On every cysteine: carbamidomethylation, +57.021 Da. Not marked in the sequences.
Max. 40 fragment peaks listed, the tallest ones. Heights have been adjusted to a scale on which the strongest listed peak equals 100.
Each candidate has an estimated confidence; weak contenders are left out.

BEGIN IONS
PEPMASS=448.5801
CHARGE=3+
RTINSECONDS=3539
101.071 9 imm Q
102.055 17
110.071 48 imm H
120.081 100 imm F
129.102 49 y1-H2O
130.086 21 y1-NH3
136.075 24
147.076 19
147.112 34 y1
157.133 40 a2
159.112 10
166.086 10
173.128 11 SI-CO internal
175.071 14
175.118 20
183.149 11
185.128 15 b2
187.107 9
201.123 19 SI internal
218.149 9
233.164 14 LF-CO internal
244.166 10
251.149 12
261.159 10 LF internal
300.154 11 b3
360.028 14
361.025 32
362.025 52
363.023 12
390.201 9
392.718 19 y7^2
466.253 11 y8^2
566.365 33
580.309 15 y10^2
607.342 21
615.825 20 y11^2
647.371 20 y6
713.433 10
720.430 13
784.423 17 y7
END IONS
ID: LADLFHSIATQK, probability 99%
Molecular formula: C61H98N16O18; Theoretical neutral mass: 1342.7245 Da; Matched intensity: 57%; Backbone bonds with an ion: 7 of 11; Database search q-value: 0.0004

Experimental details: Sample: Homo sapiens. Sample conditions: material: cells; treatment: bait: FLAG-S-USP46; extract: tandem affinity purification (anti-FLAG then S-protein). Digest: trypsin. Fragment spectra were generated by HCD and measured on Q Exactive.